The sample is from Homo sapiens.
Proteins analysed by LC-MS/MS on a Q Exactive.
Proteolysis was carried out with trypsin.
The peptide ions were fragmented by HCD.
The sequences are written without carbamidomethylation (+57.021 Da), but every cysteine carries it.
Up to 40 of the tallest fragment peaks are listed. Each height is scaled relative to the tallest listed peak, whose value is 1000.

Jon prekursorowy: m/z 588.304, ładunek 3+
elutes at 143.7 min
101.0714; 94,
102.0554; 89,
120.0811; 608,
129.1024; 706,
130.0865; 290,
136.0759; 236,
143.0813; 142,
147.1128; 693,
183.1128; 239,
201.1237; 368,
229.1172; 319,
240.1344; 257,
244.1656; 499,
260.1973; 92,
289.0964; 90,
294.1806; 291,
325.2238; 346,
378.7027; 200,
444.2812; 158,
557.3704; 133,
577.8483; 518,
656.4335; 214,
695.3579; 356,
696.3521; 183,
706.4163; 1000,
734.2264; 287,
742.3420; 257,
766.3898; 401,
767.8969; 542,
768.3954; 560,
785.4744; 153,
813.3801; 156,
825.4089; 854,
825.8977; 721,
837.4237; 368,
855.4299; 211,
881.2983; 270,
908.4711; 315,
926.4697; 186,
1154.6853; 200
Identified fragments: y15²⁺ at 825.4089, y1-H2O at 129.1024, y1 at 147.1128, Imm-F at 120.0811, y14²⁺ M+1 at 768.3954, y14²⁺ at 767.8969, y6 at 766.3898, a2 at 201.1237, y7 at 837.4237, y5 at 695.3579, b2 at 229.1172, y8 at 908.4711, y2 at 294.1806, y1-NH3 at 130.0865, b8 at 855.4299, b9 at 926.4697, internal AA at 143.0813, Imm-Q at 101.0714, internal CQ at 289.0964, Imm-E at 102.0554
Peptide candidates:
- IDAERQAAAAACQLFK - very strong, 99%
Elemental formula: C75H123N23O24S; Theoretical neutral mass: 1761.8832 Da; Intensity explained: 55%; Cleavages seen: 8 of 15; Observed mass: 1761.890 Da; Residues whose order the peaks leave open: A3-A8, C12-L14